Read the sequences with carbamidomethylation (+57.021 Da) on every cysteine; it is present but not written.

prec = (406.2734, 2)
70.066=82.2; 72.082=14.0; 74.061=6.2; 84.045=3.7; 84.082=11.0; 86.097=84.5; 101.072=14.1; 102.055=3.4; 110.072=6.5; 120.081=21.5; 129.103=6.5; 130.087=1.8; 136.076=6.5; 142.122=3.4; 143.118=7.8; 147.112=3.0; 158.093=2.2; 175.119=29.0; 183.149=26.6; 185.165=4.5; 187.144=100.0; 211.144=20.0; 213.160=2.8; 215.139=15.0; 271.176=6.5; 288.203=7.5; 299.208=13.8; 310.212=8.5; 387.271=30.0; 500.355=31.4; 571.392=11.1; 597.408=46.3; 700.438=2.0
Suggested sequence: TLPLVIR
Reliability: 50%
Alternatives: TIPLVLR, 50%
I/L variants: identical fragment masses.
Observed mass: 810.532 Da
Explained peaks under the best match: 70.07 = imm(P) | 72.08 = imm(V) | 74.06 = a1 | 86.10 = imm(L/I) | 158.09 = y1-NH3 | 175.12 = y1 | 183.15 = int(LP-CO) | 185.17 = int(LV-CO) | 187.14 = a2 | 211.14 = int(LP) | 213.16 = int(LV) | 215.14 = b2 | 271.18 = y2-NH3 | 288.20 = y2 | 299.21 = y5 2+ | 310.21 = int(PLV) | 387.27 = y3 | 500.36 = y4 | 597.41 = y5

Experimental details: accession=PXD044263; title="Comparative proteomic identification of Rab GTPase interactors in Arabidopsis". This one is from Arabidopsis thaliana. The sample: strain: Col-0; material: roots; treatment: naphthyl acetic acid; dose: 5 µM; time: 3 days after treatment (17 days growth); medium: 0.3x Murashige and Skoog, 1% sucrose, liquid; extract: anti-GFP co-immunoprecipitation of crosslinked microsomes. Enzymatic digestion was performed using trypsin. Analysis was carried out on Q Exactive.